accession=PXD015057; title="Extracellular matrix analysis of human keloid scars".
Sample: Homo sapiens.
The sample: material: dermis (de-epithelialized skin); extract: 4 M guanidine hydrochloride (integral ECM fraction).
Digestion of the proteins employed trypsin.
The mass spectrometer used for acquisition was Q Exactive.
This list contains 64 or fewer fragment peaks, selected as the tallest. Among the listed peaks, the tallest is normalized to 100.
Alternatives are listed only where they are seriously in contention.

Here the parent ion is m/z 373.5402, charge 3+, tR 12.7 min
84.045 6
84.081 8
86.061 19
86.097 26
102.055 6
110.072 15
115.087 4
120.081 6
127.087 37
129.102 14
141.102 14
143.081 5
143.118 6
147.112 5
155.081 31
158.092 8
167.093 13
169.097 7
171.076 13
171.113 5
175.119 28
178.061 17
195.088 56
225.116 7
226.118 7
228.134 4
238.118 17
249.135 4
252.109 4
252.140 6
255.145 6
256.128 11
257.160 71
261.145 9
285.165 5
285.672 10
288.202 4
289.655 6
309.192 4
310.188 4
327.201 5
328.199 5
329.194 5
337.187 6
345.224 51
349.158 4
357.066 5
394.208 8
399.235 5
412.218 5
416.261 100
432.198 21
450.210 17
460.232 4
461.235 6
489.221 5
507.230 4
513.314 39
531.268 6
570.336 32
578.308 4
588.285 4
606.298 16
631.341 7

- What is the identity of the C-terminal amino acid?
  Arginine, R.

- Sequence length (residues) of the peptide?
  Number of residues: 12.

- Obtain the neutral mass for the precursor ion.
  Evaluating 3 × (m/z − 1.00728) gives 1117.599 Da.

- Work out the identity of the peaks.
    86.097 Imm-L/I
  110.072 Imm-H
  127.087 PG-CO internal
  141.102 PA-CO internal
  143.118 GI-CO internal
  155.081 PG internal
  158.092 y1-NH3
  167.093 a2
  169.097 PA internal
  171.113 GI internal
  175.119 y1
  195.088 b2
  226.118 GPA internal
  238.118 PGT-H2O internal
  256.128 PGT internal
  257.160 y5++
  285.672 y6++
  288.202 y2
  328.199 y3-NH3
  345.224 y3
  349.158 b4
  399.235 y4-NH3
  412.218 PGTVG internal
  416.261 y4
  432.198 b5-H2O
  450.210 b5
  513.314 y5
  531.268 b6-H2O
  570.336 y6
  578.308 a7
  588.285 b7-H2O
  606.298 b7

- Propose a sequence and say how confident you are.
  GHPGTVGPAGIR [high, 99%]

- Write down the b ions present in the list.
  b2, b4, b5 and b7.